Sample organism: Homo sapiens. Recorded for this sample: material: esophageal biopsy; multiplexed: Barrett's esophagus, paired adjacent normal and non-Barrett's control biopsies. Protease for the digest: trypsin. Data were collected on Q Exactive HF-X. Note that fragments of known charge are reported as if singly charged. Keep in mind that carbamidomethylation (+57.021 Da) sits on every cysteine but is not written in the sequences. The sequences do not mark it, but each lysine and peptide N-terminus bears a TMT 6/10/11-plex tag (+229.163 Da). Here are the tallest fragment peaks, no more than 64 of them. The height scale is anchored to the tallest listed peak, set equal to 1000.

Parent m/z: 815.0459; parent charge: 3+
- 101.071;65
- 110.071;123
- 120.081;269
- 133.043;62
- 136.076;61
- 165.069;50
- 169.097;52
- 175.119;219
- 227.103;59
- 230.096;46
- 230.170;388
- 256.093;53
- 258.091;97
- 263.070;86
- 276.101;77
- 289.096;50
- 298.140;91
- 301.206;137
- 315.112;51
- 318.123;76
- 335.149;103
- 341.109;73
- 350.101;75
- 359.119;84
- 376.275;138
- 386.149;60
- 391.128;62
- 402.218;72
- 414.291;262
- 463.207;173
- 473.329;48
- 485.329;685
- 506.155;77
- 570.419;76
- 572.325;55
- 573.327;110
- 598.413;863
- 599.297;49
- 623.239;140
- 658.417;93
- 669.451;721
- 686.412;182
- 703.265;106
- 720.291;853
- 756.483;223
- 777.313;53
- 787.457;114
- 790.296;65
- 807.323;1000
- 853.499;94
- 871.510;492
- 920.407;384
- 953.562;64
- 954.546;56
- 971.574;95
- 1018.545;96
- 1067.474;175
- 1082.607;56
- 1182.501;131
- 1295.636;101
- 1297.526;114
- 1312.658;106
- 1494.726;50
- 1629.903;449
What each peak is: y1 175.119, y2 335.149, y4 463.207, y5 623.239, y6 720.291, y7 807.323, y8 920.407, y9 1067.474, y10 1182.501, y11 1297.526, b1 301.206, b2 414.291, b3 485.329, b4 598.413, b5 669.451, b6 756.483, b7 871.510, b8 1018.545, y2-NH3 318.123, y6-NH3 703.265, y7-NH3 790.296, b7-H2O 853.499, b8-CH4SO 954.546, b9-CH4SO 1082.607, b11-CH4SO 1312.658, a4 570.419, int. PC-CO 230.096, int. PC 258.091, int. DM(+15.99) 263.070, int. M(+15.99)Q 276.101, int. CGA 289.096, int. PCG 315.112, int. SDM(+15.99) 350.101, int. QDD 359.119, int. PCGA 386.149, int. DM(+15.99)Q 391.128, int. DM(+15.99)QD 506.155, immonium Q 101.071, immonium F 120.081, immonium C(cam) 133.043, intact tag 230.170
Possible identities:
1) AIAIASDM(+15.99)QDDFISPCGACR | 0.99
Modifications: oxidation on M8
Molecular formula: C98[13C]4H164N27[15N]O35S3
Calculated monoisotopic mass: 2442.1181 Da
Explained intensity: 80%
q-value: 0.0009
From protein: Cytidine deaminase (CDA, P32320)
Position in protein: 84-103
Taxon: Homo sapiens
Observed mass: 2442.116 Da
Stretches of unproven order: G17-A18